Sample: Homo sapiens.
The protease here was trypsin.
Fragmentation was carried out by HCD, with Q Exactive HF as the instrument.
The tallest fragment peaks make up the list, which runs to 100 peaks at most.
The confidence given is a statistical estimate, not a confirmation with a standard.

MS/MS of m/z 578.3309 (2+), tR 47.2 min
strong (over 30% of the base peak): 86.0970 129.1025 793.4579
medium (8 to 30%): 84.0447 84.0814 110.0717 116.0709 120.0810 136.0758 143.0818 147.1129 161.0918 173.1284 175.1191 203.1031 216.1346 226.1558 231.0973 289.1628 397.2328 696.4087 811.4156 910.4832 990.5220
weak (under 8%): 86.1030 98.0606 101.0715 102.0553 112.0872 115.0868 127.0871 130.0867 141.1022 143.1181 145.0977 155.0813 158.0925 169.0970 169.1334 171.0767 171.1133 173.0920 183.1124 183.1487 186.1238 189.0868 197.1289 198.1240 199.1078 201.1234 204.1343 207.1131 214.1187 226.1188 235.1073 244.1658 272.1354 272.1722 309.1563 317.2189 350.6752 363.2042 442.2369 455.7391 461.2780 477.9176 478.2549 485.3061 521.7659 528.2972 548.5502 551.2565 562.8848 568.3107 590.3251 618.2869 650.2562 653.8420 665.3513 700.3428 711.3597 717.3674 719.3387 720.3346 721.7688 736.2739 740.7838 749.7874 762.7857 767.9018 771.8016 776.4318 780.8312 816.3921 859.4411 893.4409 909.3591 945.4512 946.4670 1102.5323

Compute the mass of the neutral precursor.
It is 1154.647 Da, since (m/z − 1.00728) × 2 gives that value.

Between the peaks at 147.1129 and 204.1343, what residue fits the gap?
Observed 57.0214, residue mass 57.0215, matched to glycine (G).

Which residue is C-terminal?
Lysine (K).

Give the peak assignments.
147.1129 -> y1, 204.1343 -> y2, 317.2189 -> y3, 485.3061 -> y5, 696.4087 -> y7, 793.4579 -> y8, 397.2328 -> y8^2, 461.2780 -> y9^2, 235.1073 -> b2, 363.2042 -> b3, 129.1025 -> y1-H2O, 130.0867 -> y1-NH3, 186.1238 -> y2-H2O, 776.4318 -> y8-NH3, 207.1131 -> a2, 309.1563 -> PPN internal, 84.0814 -> Imm-K-NH3, 86.0970 -> Imm-L/I, 120.0810 -> Imm-F

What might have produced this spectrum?
FSKPPNPALGK
Confidence: high, 99%

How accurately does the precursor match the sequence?
Against the calculated m/z of 578.3297, the error is +2.1 ppm.

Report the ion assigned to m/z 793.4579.
That peak, m/z 793.4579, is y8: the last 8 residues (PPNPALGK), charge 1+.

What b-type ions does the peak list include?
b2 and b3.